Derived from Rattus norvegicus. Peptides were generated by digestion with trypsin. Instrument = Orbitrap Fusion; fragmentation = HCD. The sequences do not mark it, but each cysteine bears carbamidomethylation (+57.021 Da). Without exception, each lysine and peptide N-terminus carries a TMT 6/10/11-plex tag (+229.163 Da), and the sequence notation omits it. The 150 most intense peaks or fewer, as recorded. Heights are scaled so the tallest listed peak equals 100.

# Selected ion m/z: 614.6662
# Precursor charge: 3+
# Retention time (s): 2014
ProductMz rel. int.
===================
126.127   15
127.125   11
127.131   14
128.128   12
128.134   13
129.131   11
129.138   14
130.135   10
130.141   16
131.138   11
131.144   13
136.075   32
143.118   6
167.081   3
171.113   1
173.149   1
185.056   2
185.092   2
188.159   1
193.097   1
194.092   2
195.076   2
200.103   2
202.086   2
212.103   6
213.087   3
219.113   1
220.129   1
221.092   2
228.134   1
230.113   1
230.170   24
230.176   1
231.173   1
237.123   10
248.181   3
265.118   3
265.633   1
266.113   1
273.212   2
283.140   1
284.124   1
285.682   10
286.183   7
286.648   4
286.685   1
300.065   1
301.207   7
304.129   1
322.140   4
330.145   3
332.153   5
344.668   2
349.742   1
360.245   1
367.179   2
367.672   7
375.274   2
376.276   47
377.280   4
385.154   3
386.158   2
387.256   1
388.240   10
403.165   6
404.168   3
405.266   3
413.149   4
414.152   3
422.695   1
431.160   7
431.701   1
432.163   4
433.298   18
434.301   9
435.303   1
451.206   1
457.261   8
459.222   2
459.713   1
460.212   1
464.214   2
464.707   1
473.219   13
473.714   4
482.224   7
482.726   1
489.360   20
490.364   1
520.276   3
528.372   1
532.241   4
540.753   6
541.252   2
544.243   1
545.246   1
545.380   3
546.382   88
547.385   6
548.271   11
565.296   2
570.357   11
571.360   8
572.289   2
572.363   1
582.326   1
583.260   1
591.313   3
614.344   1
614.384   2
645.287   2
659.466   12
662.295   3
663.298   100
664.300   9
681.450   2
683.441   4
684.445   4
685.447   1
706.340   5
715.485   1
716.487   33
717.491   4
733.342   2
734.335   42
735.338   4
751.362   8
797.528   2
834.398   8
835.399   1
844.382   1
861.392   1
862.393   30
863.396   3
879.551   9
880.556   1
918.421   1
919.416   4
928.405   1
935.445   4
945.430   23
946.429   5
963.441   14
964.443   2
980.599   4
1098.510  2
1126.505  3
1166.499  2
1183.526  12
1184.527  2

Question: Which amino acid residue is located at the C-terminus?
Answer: Lysine [K].

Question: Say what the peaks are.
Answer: tag reporter (126.127) | tag reporter (127.125) | tag reporter (127.131) | tag reporter (128.128) | tag reporter (128.134) | tag reporter (129.131) | tag reporter (129.138) | tag reporter (130.135) | tag reporter (130.141) | tag reporter (131.138) | tag reporter (131.144) | immonium Y (136.075) | GI-28 internal (143.118) | GI internal (171.113) | YG-28 internal (193.097) | AQ internal (200.103) | QT-18 internal (212.103) | YG internal (221.092) | GIG internal (228.134) | QT internal (230.113) | tag ion (230.170) | tag ion isotope (231.173) | TY-28 internal (237.123) | TY internal (265.118) | a1 (273.212) | b1 (301.207) | TYG-18 internal (304.129) | TYG internal (322.140) | a2 (360.245) | y1 (376.276) | y1 isotope (377.280) | b2 (388.240) | AQTY internal (464.214) | y2 (489.360) | y2 isotope (490.364) | a3 (520.276) | y3-18 (528.372) | y3 (546.382) | y3 isotope (547.385) | b3 (548.271) | b4-18 (645.287) | y4 (659.466) | b4 (663.298) | b4 isotope (664.300) | a5 (706.340) | y5 (716.487) | y5 isotope (717.491) | b5 (734.335) | b5 isotope (735.338) | a6 (834.398) | a6 isotope (835.399) | b6-18 (844.382) | b6 (862.393) | b6 isotope (863.396) | y6 (879.551) | y6 isotope (880.556) | a7 (935.445) | b7-18 (945.430) | b7-18 isotope (946.429) | b7 (963.441) | b7 isotope (964.443) | y7 (980.599) | a8 (1098.510) | b8 (1126.505) | b9-17 (1166.499) | b9 (1183.526) | b9 isotope (1184.527)

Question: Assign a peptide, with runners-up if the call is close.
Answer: ASCDAQTYGIGLK
How sure: 0.99
Other contenders: n/a

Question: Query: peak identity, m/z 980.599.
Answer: The peak at m/z 980.599 is the ion y7, which here means the last 7 residues (TYGIGLK), charge 1+.

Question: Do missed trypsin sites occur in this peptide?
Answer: None present.

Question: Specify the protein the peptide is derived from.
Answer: Electron transfer flavoprotein-ubiquinone oxidoreductase, mitochondrial (Etfdh, Q6UPE1), residues 263 to 275.

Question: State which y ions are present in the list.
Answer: y1, y2, y3, y4, y5, y6 and y7.